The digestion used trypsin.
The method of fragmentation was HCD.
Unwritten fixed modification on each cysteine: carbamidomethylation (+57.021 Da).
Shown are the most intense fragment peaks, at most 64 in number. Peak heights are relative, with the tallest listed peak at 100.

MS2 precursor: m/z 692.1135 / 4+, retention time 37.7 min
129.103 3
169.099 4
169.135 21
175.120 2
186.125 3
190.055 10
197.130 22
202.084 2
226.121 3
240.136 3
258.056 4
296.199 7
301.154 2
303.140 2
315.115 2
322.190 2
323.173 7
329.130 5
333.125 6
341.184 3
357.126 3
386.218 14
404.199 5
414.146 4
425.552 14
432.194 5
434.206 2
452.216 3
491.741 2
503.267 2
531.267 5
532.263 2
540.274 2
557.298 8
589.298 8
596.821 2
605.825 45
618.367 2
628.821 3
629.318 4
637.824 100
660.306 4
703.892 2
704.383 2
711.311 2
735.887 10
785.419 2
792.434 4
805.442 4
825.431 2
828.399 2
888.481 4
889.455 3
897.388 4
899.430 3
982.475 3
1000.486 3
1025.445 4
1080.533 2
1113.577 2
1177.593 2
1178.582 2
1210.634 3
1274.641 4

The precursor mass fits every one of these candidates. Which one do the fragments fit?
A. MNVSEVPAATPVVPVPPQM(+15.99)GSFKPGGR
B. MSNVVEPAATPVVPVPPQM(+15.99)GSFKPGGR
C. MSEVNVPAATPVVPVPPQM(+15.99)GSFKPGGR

B - MSNVVEPAATPVVPVPPQM(+15.99)GSFKPGGR. b and y ions matched in the spectrum: 16 for A, 18 for B and 15 for C.

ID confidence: 99%
Explained peaks: y12^2 at 637.824; y12-CH4SO^2 at 605.825; int PV at 197.130; int PV-CO at 169.135; y12^3 at 425.552; y4 at 386.218; y14^2 at 735.887; y11^2 at 589.298; y11-CH4SO^2 at 557.298; int PPQ at 323.173; int PVV at 296.199; b3 at 333.125; a4 at 404.199; b5 at 531.267; b4 at 432.194; b6 at 660.306; y9-CH4SO at 888.481; y8 at 805.442; y12-H2O^2 M+1 at 629.318; y12 at 1274.641; int PA at 169.099; y12-H2O^2 at 628.821; b10-H2O at 982.475; b10 at 1000.486; int PQ at 226.121; int PAA at 240.136; b9 at 899.430; int PAAT at 341.184; y10-NH3^2 at 532.263; b8 at 828.399; int SN at 202.084; y15^2 at 785.419; int SNV at 301.154; b3-H2O at 315.115; y1 at 175.120; a5 at 503.267; y10 at 1080.533; y11 at 1177.593